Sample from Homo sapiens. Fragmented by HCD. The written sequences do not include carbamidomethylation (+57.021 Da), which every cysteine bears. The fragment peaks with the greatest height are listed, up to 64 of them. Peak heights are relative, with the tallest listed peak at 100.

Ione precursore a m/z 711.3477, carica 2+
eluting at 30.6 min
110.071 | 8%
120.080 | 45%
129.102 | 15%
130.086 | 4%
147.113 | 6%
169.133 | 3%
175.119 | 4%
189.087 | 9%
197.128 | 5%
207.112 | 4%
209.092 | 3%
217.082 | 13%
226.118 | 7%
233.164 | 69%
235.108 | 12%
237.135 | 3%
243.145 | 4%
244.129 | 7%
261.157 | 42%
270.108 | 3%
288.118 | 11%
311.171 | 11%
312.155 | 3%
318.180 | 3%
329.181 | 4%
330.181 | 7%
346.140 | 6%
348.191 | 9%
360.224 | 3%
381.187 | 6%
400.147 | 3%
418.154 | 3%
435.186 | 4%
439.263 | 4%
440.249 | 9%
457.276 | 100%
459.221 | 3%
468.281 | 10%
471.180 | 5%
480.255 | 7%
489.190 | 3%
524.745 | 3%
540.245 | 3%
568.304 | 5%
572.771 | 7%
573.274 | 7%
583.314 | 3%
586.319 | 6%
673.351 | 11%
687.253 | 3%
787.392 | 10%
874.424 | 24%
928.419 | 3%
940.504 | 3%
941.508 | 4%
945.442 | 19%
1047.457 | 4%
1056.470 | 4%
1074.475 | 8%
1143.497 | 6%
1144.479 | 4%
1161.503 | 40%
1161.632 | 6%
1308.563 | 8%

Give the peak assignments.
mz,ion
147.113,y1 +K
360.224,y3 +VN
457.276,y4 +P
586.319,y5 +E
673.351,y6 +S
787.392,y7 +N
874.424,y8 +S
261.157,b2 +IF
348.191,b3 +S
129.102,y1-H2O
130.086,y1-NH3
243.145,y2-H2O
244.129,y2-NH3
439.263,y4-H2O
440.249,y4-NH3
568.304,y5-H2O
330.181,b3-H2O
459.221,b4-H2O
233.164,a2
169.133,PV-CO internal
189.087,SE-CO internal
197.128,PV internal
207.112,FS-CO internal
217.082,SE internal
235.108,FS internal
270.108,SEA-H2O internal
288.118,SEA internal
311.171,PVN internal
418.154,SNSE internal
435.186,FSEA internal
120.080,imm F

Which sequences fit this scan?
IFSEASNSEPVNK
Assignment confidence: almost certain

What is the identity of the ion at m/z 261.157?
What appears at m/z 261.157 is b2, namely the first 2 residues (IF), charge 1+.

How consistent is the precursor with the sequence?
We calculate m/z 711.3490, so the error is -1.8 ppm.

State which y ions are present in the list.
y1, y3, y4, y5, y6, y7 and y8.

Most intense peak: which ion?
The ion y4 gives the peak at m/z 457.276; it corresponds to the last 4 residues (PVNK), charge 1+.